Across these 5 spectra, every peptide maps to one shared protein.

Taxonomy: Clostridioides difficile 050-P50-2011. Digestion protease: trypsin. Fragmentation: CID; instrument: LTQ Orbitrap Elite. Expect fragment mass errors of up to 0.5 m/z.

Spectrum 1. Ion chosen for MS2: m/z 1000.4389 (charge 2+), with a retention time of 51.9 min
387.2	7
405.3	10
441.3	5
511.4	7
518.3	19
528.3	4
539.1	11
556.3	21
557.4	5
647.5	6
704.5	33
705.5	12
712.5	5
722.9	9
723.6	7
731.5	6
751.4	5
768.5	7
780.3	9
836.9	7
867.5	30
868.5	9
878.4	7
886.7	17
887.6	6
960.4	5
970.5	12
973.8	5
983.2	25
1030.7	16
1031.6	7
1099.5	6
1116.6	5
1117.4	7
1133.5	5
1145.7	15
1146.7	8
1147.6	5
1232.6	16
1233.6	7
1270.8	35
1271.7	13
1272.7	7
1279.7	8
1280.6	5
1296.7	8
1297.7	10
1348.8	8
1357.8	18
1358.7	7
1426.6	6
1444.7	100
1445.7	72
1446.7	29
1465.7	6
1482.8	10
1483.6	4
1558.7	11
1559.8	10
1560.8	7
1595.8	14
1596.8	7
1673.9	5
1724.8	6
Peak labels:
- y3-H2O, 387.2
- y3, 405.3
- y4, 518.3
- a5, 528.3
- b5, 556.3
- b5 M+1, 557.4
- y5, 647.5
- y6, 704.5
- y6 M+1, 705.5
- y12++, 722.9
- b7-NH3, 751.4
- b7, 768.5
- y13++, 780.3
- y14++, 836.9
- y7, 867.5
- y7 M+1, 868.5
- y15++, 886.7
- b9, 970.5
- y8, 1030.7
- y8 M+1, 1031.6
- b10-NH3, 1116.6
- b10, 1133.5
- y9, 1145.7
- y9 M+1, 1146.7
- y10, 1232.6
- y10 M+1, 1233.6
- b11-NH3, 1279.7
- b11-NH3 M+1, 1280.6
- b11, 1296.7
- y12-H2O, 1426.6
- y12, 1444.7
- y12 M+1, 1445.7
- b13-NH3, 1465.7
- b13, 1482.8
- y13, 1558.7
- y13 M+1, 1559.8
- b14, 1595.8
- b14 M+1, 1596.8
- b15, 1724.8
Likeliest peptide: IDVNNPDSDYYGEIEEK
Reliability: near certain

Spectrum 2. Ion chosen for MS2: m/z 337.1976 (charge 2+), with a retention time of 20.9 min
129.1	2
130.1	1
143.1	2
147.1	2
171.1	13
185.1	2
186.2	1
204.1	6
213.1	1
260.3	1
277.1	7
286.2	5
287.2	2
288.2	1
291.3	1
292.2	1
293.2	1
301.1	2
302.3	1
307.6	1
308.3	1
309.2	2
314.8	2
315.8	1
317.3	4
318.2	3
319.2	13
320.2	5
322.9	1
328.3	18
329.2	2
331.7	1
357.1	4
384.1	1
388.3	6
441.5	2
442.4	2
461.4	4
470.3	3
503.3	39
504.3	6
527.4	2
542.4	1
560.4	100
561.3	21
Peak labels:
- a2, 143.1
- b2, 171.1
- y2, 204.1
- b3, 286.2
- y3, 317.3
- p-H2O++, 328.3
- b4, 357.1
- y4, 388.3
- b5, 470.3
- y5, 503.3
- y5 M+1, 504.3
- b6, 527.4
- y6, 560.4
- y6 M+1, 561.3
Likeliest peptide: IGDAIGK
Reliability: near certain

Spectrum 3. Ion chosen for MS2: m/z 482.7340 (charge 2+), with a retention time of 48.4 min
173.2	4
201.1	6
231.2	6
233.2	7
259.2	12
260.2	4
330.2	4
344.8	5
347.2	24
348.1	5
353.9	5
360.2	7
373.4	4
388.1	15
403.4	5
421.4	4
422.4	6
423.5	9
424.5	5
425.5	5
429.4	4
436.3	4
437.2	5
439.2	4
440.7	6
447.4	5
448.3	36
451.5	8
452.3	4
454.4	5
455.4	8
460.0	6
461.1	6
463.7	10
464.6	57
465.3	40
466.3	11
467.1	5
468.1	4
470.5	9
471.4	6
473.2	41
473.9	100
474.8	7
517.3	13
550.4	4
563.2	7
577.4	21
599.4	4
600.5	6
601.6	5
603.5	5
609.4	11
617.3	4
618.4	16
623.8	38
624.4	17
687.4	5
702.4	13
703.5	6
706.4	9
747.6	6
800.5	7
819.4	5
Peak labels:
- a2, 231.2
- b2, 259.2
- y3-NH3, 330.2
- y3, 347.2
- a3, 360.2
- b3, 388.1
- y4, 448.3
- p-H2O++, 473.9
- b4, 517.3
- y5, 577.4
- b5, 618.4
- b6-H2O, 687.4
- y6, 706.4
Likeliest peptide: (pyro)-QFEETSLK
Reliability: near certain

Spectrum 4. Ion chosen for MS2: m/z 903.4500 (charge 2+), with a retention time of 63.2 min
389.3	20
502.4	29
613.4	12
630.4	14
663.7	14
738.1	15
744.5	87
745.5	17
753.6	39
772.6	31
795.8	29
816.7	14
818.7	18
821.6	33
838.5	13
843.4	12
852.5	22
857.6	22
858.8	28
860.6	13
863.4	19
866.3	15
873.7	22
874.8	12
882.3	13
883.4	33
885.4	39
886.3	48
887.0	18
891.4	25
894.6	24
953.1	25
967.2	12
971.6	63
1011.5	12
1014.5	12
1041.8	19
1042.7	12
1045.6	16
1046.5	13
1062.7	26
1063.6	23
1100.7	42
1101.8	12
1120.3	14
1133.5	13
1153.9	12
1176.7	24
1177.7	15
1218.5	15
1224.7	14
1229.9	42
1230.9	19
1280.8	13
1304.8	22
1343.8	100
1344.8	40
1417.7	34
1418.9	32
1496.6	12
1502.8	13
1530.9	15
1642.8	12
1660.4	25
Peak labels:
- y3, 389.3
- y4, 502.4
- y5-NH3, 613.4
- y5, 630.4
- y6, 744.5
- y6 M+1, 745.5
- y13++, 795.8
- y7, 857.6
- p-H2O++, 894.6
- y8, 971.6
- b9-NH3, 1045.6
- b9-NH3 M+1, 1046.5
- y9, 1100.7
- y9 M+1, 1101.8
- b10, 1176.7
- b10 M+1, 1177.7
- y10, 1229.9
- y10 M+1, 1230.9
- b11, 1304.8
- y11, 1343.8
- y11 M+1, 1344.8
- b12, 1417.7
- a13, 1502.8
- b13, 1530.9
- b14-NH3, 1642.8
Likeliest peptide: TDFVNEENINQIIEK
Reliability: near certain

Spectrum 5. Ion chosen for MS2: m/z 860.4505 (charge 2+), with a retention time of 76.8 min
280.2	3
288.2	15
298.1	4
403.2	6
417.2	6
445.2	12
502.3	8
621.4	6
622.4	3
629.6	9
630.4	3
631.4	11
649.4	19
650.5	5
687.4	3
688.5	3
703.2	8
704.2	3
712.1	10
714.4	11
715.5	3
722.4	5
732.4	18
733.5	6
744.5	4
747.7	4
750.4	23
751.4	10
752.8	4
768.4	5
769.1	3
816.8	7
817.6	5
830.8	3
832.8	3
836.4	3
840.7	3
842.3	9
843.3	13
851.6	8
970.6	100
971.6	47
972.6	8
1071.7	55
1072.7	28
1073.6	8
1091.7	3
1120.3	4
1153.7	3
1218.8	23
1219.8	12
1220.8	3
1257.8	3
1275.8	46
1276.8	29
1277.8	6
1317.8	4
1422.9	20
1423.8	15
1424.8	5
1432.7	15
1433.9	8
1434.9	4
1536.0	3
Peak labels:
- b3-H2O, 280.2
- y2, 288.2
- b3, 298.1
- y3, 403.2
- b4, 445.2
- b5, 502.3
- a6, 621.4
- y5, 629.6
- y5 M+1, 630.4
- b6-H2O, 631.4
- b6, 649.4
- b6 M+1, 650.5
- y12++, 712.1
- a7, 722.4
- b7-H2O, 732.4
- y6, 744.5
- b7, 750.4
- b7 M+1, 751.4
- p-H2O++, 851.6
- y8, 970.6
- y8 M+1, 971.6
- y9, 1071.7
- y9 M+1, 1072.7
- b10, 1091.7
- y10, 1218.8
- y10 M+1, 1219.8
- y11-H2O, 1257.8
- y11, 1275.8
- y11 M+1, 1276.8
- b12, 1317.8
- y12, 1422.9
- y12 M+1, 1423.8
- b13, 1432.7
- b13 M+1, 1433.9
- y13, 1536.0
Likeliest peptide: SPIFGFTPEDLIDIR
Reliability: near certain

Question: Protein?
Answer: ATP-dependent helicase/nuclease subunit A (addA, Q18AN9).

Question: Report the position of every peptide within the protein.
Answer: IGDAIGK (72-78), SPIFGFTPEDLIDIR (676-690), QFEETSLK (790-797), IDVNNPDSDYYGEIEEK (1021-1037), TDFVNEENINQIIEK (1225-1239).

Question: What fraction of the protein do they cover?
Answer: covered=62; length=1275 residues; coverage=5%